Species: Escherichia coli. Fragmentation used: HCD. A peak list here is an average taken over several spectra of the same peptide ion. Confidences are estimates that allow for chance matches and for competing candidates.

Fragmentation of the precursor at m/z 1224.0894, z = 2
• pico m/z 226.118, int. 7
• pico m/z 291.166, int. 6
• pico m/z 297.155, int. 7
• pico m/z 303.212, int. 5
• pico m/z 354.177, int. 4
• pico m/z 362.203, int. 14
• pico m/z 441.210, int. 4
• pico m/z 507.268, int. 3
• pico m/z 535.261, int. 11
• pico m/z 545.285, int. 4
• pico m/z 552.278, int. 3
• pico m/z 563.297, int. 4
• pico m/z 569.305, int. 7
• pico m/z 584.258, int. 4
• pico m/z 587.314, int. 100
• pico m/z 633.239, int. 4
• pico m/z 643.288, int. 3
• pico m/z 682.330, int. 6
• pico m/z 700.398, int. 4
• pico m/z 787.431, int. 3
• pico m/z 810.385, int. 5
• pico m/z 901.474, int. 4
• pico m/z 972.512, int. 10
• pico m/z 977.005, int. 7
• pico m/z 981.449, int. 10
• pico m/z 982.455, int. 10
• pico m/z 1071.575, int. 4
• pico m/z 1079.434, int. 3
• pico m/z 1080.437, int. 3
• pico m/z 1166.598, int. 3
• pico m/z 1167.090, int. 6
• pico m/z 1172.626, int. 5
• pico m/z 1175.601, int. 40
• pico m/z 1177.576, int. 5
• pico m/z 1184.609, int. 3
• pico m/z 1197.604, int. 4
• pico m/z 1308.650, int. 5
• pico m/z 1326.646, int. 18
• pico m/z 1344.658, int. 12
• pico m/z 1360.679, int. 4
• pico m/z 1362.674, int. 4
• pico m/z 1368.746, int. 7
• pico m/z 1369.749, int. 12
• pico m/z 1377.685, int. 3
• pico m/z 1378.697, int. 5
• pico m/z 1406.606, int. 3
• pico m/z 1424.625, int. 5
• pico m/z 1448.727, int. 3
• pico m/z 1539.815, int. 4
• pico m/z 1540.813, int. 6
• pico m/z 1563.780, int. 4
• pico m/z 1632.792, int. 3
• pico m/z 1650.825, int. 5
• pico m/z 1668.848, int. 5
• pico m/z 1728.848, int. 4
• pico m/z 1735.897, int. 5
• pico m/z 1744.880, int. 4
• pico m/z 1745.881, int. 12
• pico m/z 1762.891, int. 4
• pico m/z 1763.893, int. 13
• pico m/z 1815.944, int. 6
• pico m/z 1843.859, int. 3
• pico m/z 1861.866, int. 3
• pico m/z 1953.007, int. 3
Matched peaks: internal-PQ (226.118), y3 (291.166), internal-PQA (297.155), internal-PQAG (354.177), y4 (362.203), internal-PQAGS (441.210), b5-H3PO4 (535.261), y6-H2O (569.305), y6 (587.314), b5 (633.239), b6-H3PO4 (682.330), y7 (700.398), y8 (787.431), b7-H3PO4 (810.385), y9 (901.474), y10 (972.512), b9-H3PO4 (981.449), b9-H3PO4 isotope (982.455), y11 (1071.575), b9 (1079.434), b9 isotope (1080.437), y12 (1172.626), b11-H3PO4 (1177.576), y14 (1368.746), y14 isotope (1369.749), b13-H3PO4 (1377.685), b14-H3PO4 (1448.727), y16 (1539.815), y16 isotope (1540.813), b17-H3PO4 (1762.891)
First choice: S[+79.9663]QTVHFQGNPVTVANSIPQAGSK
Match confidence: 0.90
Alternatives: SQT[+79.9663]VHFQGNPVTVANSIPQAGSK [0.05]
Formula: C102H164N31O37P | Intensity explained: 56% | Order not shown by the fragments: S1-H5, F6-Q7, G8-N9, P10-V11, P18-Q19, G21-K23